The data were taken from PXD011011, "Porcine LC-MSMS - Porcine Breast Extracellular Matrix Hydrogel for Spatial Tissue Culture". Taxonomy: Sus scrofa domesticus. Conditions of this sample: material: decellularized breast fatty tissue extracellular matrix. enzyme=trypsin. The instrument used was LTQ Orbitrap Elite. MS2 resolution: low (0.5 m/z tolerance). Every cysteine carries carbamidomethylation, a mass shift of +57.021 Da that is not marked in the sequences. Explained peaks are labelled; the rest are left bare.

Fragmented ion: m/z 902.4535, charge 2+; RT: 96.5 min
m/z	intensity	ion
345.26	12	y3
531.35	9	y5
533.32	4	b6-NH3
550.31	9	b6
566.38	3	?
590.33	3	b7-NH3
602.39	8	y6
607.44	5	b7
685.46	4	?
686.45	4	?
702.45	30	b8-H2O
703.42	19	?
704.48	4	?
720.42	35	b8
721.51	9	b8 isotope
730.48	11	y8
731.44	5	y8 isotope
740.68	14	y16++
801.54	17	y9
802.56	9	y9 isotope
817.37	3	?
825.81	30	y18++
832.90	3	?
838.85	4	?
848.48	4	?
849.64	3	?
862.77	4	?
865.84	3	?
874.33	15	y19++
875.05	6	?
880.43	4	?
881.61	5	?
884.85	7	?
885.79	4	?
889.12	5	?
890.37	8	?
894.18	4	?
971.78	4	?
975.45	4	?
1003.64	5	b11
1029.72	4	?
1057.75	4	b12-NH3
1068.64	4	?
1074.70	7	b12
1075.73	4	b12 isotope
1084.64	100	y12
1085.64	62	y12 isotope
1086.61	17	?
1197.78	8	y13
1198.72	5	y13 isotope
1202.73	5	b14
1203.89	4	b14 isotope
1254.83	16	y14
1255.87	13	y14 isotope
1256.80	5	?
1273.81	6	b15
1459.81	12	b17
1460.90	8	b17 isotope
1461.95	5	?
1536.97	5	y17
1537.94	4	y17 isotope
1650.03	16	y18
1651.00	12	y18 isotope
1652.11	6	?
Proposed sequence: GPP(+15.99)GPQGLP(+15.99)GLAGAAGEP(+15.99)GR 70%
Observed mass: 1802.892 Da